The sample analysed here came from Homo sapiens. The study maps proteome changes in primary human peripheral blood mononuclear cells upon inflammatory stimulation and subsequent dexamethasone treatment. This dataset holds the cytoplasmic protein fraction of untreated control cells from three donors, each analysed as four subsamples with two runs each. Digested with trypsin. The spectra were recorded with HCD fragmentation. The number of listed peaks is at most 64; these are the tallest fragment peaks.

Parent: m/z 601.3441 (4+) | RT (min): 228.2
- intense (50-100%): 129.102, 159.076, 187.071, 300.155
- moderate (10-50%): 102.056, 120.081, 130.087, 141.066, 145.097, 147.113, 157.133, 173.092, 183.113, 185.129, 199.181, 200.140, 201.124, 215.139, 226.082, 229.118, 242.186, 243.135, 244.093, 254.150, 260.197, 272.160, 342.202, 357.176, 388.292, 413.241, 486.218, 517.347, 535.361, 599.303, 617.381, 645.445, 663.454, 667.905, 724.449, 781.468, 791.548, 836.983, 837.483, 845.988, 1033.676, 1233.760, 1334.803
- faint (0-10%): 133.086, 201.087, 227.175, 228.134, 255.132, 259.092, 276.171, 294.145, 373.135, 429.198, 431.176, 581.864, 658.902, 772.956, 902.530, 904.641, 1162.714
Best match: DAILDALENLTAEELKKFKLK
Confidence: secure
Modifications: none
Mass error: +0.2 ppm
Explained intensity: 91%
Measured neutral mass: 2401.347 Da
Stretches of unproven order: D1-A2, D5-A6
Labelled peaks:
- 147.113: y1
- 260.197: y2
- 388.292: y3
- 535.361: y4
- 663.454: y5
- 791.548: y6
- 904.641: y7
- 1033.676: y8
- 517.347: y8^2
- 1162.714: y9
- 581.864: y9^2
- 1233.760: y10
- 617.381: y10^2
- 1334.803: y11
- 667.905: y11^2
- 724.449: y12^2
- 781.468: y13^2
- 845.988: y14^2
- 902.530: y15^2
- 187.071: b2
- 300.155: b3
- 413.241: b4
- 599.303: b6
- 129.102: y1-H2O
- 130.087: y1-NH3
- 242.186: y2-H2O
- 658.902: y11-H2O^2
- 772.956: y13-NH3^2
- 836.983: y14-H2O^2
- 837.483: y14-NH3^2
- 159.076: a2
- 272.160: a3
- 145.097: int TA-CO
- 157.133: int AI-CO
- 173.092: int TA
- 185.129: int AI
- 199.181: int IL-CO
- 200.140: int NL-CO
- 201.087: int AE
- 201.124: int LD-CO
- 215.139: int LT
- 226.082: int EN-H2O
- 227.175: int IL
- 228.134: int NL
- 229.118: int LD
- 243.135: int LE
- 244.093: int EN
- 259.092: int EE
- 276.171: int KF
- 342.202: int ILD
- 357.176: int LEN
- 429.198: int DALE
- 431.176: int TAEE
- 102.056: immonium E
- 120.081: immonium F